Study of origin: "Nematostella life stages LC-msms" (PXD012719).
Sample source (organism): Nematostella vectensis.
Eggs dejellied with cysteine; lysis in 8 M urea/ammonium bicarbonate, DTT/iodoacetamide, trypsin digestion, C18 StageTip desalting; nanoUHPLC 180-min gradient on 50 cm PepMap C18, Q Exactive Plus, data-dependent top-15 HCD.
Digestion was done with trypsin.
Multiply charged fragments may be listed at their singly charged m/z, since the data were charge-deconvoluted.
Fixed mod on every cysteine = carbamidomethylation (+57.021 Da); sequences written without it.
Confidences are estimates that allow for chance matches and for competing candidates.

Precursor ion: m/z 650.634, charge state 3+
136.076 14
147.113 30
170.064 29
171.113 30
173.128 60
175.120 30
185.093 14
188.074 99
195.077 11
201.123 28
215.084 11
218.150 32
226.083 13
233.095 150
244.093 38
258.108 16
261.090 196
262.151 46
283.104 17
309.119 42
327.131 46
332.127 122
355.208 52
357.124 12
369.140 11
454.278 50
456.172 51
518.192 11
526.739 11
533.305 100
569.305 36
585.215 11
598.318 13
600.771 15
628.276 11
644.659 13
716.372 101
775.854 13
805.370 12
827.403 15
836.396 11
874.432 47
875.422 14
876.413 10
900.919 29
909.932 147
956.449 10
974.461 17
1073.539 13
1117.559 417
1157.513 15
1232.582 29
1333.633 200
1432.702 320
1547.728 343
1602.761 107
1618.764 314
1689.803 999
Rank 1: MEAADVTDSRPEDVATSR
ID confidence: secure
Formula: C77H128N24O33S | Monoisotopic mass: 1948.8796 Da | Backbone bonds with an ion: 12 of 17 | Protein: Tudor domain-containing protein (NEMVEDRAFT_v1g214512, A7SMF2) | Protein positions: 478-495 | Taxon: Nematostella vectensis | Precursor neutral mass: 1948.880 Da
Ion assignments: 171.113 -> VA internal | 173.128 -> VT-CO internal | 175.120 -> y1 | 201.123 -> VT internal | 233.095 -> a2 | 258.108 -> AAD internal | 261.090 -> b2 | 262.151 -> y2 | 332.127 -> b3 | 518.192 -> b5 | 533.305 -> y5 | 836.396 -> y16-H2O^2 | 874.432 -> y8 | 900.919 -> y17-H2O^2 | 909.932 -> y17^2 | 1117.559 -> y10 | 1232.582 -> y11 | 1333.633 -> y12 | 1432.702 -> y13 | 1547.728 -> y14 | 1618.764 -> y15 | 1689.803 -> y16